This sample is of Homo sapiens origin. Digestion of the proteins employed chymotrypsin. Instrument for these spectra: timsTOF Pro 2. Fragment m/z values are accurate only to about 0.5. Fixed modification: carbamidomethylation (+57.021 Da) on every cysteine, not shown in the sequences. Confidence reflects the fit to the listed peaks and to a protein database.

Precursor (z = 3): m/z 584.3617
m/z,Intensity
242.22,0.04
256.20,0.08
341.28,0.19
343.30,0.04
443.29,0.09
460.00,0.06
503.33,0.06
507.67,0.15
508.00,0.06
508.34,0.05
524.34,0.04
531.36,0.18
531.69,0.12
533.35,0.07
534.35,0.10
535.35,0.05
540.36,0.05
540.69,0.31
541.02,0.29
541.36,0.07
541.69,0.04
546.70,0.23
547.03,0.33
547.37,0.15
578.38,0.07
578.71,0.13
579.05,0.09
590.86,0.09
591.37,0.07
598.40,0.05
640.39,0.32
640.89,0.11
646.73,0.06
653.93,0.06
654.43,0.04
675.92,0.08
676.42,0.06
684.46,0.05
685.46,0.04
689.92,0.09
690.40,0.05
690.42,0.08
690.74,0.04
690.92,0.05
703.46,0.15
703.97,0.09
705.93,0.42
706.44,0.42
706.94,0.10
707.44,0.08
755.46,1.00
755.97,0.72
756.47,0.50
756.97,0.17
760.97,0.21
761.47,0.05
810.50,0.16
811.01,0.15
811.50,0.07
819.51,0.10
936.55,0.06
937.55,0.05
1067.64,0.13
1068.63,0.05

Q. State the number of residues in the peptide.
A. It contains 17 residues.

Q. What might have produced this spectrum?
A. LKVGSAKPGLQKVVDVL - high

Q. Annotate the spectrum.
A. {"1067.64": "y_10", "534.35": "y_10(2+)", "598.40": "y_11(2+)", "705.93": "y_14(2+)", "755.46": "y_15(2+)", "819.51": "y_16(2+)", "547.03": "y_16(3+)", "242.22": "b_2", "341.28": "b_3", "684.46": "b_7", "540.36": "b_11(2+)", "653.93": "b_13(2+)", "703.46": "b_14(2+)", "760.97": "b_15(2+)", "507.67": "b_15(3+)", "531.36": "b_11-H2O(2+)", "810.50": "b_16(2+) or y_16-H2O(2+)", "578.71": "precursor-H2O(3+)", "1068.63": "y_10 isotope"}

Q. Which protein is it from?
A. Carbonic anhydrase 2 (CA2, P00918), residues 147 to 163.

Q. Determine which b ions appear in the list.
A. b2, b3, b7, b11, b13, b14 and b15.